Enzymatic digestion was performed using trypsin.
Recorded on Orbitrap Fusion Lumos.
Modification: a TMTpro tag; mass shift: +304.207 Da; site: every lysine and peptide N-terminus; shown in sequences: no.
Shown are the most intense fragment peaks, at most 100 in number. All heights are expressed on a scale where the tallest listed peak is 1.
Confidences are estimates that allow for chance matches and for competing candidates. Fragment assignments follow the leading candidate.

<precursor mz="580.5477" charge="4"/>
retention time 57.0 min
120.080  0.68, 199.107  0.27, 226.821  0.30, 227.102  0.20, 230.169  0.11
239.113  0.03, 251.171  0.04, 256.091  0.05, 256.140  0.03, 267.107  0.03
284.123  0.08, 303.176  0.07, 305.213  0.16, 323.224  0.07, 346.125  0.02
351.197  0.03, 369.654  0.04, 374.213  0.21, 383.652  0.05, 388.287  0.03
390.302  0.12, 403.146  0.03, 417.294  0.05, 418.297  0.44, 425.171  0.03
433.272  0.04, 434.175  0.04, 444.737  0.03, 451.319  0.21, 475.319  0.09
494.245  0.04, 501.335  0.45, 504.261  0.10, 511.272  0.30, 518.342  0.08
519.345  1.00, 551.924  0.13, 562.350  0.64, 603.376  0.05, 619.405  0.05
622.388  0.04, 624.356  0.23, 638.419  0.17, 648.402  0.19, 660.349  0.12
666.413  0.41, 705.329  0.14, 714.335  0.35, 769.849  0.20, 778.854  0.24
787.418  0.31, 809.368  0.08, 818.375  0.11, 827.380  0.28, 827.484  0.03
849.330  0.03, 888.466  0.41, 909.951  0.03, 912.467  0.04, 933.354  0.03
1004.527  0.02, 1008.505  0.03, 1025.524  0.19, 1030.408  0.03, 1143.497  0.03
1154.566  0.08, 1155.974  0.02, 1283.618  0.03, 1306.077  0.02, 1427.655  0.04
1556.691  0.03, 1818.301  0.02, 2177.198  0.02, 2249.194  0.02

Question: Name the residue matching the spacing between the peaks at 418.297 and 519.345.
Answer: Observed difference: 101.048. Matching residue: threonine (T). Residue mass: 101.048.

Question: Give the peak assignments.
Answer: 303.176 (y2 +QR), 374.213 (y3 +A), 511.272 (y4 +H), 256.140 (y4 2+), 624.356 (y5 +L), 787.418 (y6 +Y), 888.466 (y7 +T), 444.737 (y7 2+), 1025.524 (y8 +H), 1154.566 (y9 +E), 1283.618 (y10 +E), 1427.655 (y12 +GS), 714.335 (y12 2+), 1556.691 (y13 +E), 778.854 (y13 2+), 827.380 (y14 2+ +P), 551.924 (y14 3+), 418.297 (b1 +I), 519.345 (b2 +T), 666.413 (b3 +F), 494.245 (y4-NH3), 1008.505 (y8-NH3), 504.261 (y8-H2O 2+), 705.329 (y12-H2O 2+), 769.849 (y13-H2O 2+), 818.375 (y14-H2O 2+), 501.335 (b2-H2O), 648.402 (b3-H2O), 390.302 (a1), 638.419 (a3), 199.107 (internal-PE-CO), 227.102 (internal-PE), 239.113 (internal-HT), 267.107 (internal-EH), 284.123 (internal-PEG), 346.125 (internal-SEE), 403.146 (internal-EGSE), 120.080 (imm. F), 305.213 (intact tag)

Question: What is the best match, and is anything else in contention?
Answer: ITFPEGSEEHTYLHAQR
Confidence: 99%

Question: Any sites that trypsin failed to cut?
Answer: There are none.